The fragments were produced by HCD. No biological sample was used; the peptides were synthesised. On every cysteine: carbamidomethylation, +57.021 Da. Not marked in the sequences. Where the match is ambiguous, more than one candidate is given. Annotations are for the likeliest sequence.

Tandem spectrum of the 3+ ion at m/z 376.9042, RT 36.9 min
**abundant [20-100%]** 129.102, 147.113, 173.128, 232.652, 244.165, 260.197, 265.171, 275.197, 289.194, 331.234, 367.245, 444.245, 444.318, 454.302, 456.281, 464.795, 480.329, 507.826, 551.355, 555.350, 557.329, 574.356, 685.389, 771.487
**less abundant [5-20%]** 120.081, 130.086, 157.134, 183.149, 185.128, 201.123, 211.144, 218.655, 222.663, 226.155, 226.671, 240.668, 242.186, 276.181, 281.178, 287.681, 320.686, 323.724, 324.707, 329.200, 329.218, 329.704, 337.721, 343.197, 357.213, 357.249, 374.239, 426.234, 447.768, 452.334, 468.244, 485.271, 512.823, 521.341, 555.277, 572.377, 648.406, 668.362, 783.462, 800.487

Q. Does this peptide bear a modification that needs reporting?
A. Modifications to report: none.

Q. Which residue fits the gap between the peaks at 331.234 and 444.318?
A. Here the gap is 113.084, a match for leucine or isoleucine (L/I) with its residue mass of 113.084.

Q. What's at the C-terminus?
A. K, that is, lysine.

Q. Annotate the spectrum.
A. y1+ +K 147.11, y2+ +I 260.20, y3+ +A 331.23, y4+ +L 444.32, y4++ 222.66, y5+ +Q 572.38, y7+ +DL 800.49, y8++ +K 464.80, y9++ +L 521.34, b2+ +SL 201.12, b3+ +K 329.22, b4+ +D 444.25, b5+ +L 557.33, b6+ +Q 685.39, b6++ 343.20, y1-H2O+ 129.10, y1-NH3+ 130.09, y2-H2O+ 242.19, y5-NH3+ 555.35, y7-NH3+ 783.46, y8-NH3++ 456.28, y9-NH3++ 512.82, b4-H2O+ 426.23, b6-NH3+ 668.36, a2+ 173.13, int LA-CO 157.13, int LA 185.13, int LKD 357.21, int KDLQ 485.27

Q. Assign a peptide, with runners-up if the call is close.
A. SLKDLQLAIK (very high, 99%)

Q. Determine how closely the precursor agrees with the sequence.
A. Computed m/z 376.9044, giving -0.6 ppm error.

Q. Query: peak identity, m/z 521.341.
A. Identity of m/z 521.341: y9++ - the last 9 residues (LKDLQLAIK), charge 2+.

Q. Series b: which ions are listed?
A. b2, b3, b4, b5 and b6.

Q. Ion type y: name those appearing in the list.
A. y1, y2, y3, y4, y5, y7, y8 and y9.